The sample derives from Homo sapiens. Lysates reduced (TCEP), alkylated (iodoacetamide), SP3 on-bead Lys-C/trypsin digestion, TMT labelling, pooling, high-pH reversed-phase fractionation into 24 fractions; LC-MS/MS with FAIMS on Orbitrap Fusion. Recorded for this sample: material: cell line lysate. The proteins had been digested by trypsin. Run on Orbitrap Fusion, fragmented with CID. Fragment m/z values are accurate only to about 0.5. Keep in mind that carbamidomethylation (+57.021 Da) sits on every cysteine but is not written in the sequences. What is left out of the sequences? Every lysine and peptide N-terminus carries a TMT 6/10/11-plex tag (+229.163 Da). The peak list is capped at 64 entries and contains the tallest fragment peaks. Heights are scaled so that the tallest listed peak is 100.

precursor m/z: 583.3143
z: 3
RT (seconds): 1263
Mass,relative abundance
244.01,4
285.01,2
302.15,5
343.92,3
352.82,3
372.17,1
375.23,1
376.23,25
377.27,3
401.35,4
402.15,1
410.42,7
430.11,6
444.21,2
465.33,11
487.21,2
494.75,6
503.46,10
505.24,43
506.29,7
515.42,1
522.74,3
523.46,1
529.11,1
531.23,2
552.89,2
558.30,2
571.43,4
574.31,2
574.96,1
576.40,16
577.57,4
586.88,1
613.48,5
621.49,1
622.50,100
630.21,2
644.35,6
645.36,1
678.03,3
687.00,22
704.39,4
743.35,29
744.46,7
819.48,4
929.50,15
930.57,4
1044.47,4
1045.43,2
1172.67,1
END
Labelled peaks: 376.23 [y1], 505.24 [y2], 576.40 [y3], 704.39 [y4], 352.82 [y4^2], 819.48 [y5], 410.42 [y5^2], 503.46 [y6^2], 644.35 [b4], 743.35 [b5], 929.50 [b6], 465.33 [b6^2], 1044.47 [b7], 522.74 [b7^2], 622.50 [b9^2], 687.00 [b10^2], 558.30 [y3-H2O], 401.35 [y5-H2O^2], 613.48 [b9-H2O^2], 377.27 [y1 M+1], 506.29 [y2 M+1], 577.57 [y3 M+1], 645.36 [b4 M+1], 744.46 [b5 M+1], 930.57 [b6 M+1], 1045.43 [b7 M+1]
Likeliest peptide: GDIEVWDQAEK 99%
Elemental formula: C72[13C]8H124N16[15N]2O25 | Calculated monoisotopic mass: 1746.9194 Da | Precursor mass error: +0.9 ppm | Bonds covered: 7 of 10 | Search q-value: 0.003 | Source protein: Threonine--tRNA ligase 1, cytoplasmic (TARS1, P26639) | Location: 507-517 | Species: Homo sapiens | Neutral mass: 1746.921 Da | Order not fixed by the main ion series: G1-E4